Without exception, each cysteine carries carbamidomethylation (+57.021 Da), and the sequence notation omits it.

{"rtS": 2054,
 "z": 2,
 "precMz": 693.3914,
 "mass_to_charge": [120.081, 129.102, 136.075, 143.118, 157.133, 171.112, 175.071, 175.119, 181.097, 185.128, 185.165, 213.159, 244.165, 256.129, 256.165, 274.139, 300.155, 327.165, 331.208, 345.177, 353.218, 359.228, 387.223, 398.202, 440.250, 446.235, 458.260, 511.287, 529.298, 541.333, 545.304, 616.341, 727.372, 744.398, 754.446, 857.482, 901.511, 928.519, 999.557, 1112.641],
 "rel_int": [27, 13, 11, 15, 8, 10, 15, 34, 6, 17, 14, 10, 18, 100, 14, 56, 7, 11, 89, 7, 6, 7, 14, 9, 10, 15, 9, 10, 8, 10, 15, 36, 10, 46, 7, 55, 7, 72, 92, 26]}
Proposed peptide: SSVIAALQAVDGVR
Confidence: very strong, 99%
Modified residues: none
Chemical formula: C59H104N18O20
Calculated mass: 1384.7674 Da
Bonds covered: 11 of 13
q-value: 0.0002
Organism: Acetivibrio thermocellus
Matched peaks: [(143.118, "AV-CO internal"), (157.133, "IA-CO internal"), (171.112, "AV internal"), (175.071, "b2"), (175.119, "y1"), (185.128, "IA internal"), (185.165, "VI-CO internal"), (213.159, "VI internal"), (256.129, "b3-H2O"), (256.165, "IAA internal"), (274.139, "b3"), (331.208, "y3"), (359.228, "a4"), (387.223, "b4"), (440.250, "b5-H2O"), (446.235, "y4"), (458.260, "b5"), (511.287, "b6-H2O"), (529.298, "b6"), (545.304, "y5"), (616.341, "y6"), (727.372, "y7-NH3"), (744.398, "y7"), (857.482, "y8"), (928.519, "y9"), (999.557, "y10"), (1112.641, "y11")]

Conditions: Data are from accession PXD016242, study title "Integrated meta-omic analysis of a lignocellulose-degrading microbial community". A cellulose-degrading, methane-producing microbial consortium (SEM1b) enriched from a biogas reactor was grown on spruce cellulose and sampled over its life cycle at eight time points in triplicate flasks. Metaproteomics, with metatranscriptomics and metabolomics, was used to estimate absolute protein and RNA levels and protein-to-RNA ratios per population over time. Sample conditions: organism: SEM1b microbial consortium (Ruminiclostridium thermocellum, Coprothermobacter proteolyticus, Methanothermobacter thermautotrophicus and others); material: cells from culture; medium: spruce cellulose medium; time: 13 h. The proteins were cleaved with trypsin. The measurements used Q Exactive as the mass spectrometer and HCD for fragmentation.